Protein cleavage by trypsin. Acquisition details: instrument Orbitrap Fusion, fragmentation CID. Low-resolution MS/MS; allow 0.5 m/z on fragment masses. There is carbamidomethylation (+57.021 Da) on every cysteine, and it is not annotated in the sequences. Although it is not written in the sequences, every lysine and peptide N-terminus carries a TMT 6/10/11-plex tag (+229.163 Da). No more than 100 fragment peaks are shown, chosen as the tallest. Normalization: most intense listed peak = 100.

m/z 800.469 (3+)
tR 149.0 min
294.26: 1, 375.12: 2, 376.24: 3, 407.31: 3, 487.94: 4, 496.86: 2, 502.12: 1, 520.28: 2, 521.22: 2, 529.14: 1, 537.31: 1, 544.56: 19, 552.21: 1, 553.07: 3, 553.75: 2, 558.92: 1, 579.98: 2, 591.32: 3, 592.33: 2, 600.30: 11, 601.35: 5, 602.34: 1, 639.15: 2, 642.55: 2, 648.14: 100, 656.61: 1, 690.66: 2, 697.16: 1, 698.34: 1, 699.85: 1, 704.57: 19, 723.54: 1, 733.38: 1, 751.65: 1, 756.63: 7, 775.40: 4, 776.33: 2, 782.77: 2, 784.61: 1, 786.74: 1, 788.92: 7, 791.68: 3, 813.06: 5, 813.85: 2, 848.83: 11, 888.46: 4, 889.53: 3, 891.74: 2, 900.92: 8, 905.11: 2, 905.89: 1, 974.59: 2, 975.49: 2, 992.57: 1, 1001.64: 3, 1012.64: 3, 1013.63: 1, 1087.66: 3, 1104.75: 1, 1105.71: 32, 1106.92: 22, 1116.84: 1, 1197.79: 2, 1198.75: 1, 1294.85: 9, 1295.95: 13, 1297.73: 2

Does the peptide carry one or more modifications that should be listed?
No.

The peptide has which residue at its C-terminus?
R (arginine).

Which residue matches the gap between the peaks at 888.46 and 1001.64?
The distance between the peaks is 113.18, which fits the residue mass of leucine or isoleucine (L/I), 113.08.

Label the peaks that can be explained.
775.40 = y7, 888.46 = y8 +I, 1001.64 = y9 +I, 1197.79 = y11 +PV, 1294.85 = y12 +P, 648.14 = y12++, 900.92 = y17++, 600.30 = b4, 1105.71 = b9, 756.63 = b13++, 813.06 = b14++ +I, 848.83 = b15++ +A, 974.59 = b8-H2O, 1087.66 = b9-H2O, 544.56 = b9-H2O++, 704.57 = y6 or y13++, 601.35 = b4 M+1, 776.33 = y7 M+1, 889.53 = y8 M+1, 1198.75 = y11 M+1

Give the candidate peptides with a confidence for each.
DLAAPPPTIPPVIIAPSTPFR (prob. 99%)

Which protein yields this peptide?
peptidylprolyl isomerase (PAPYR_9065, A0ABQ8U966), residues 260 to 280.

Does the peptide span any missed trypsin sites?
No site was missed.

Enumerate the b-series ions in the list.
b4, b9, b13, b14 and b15.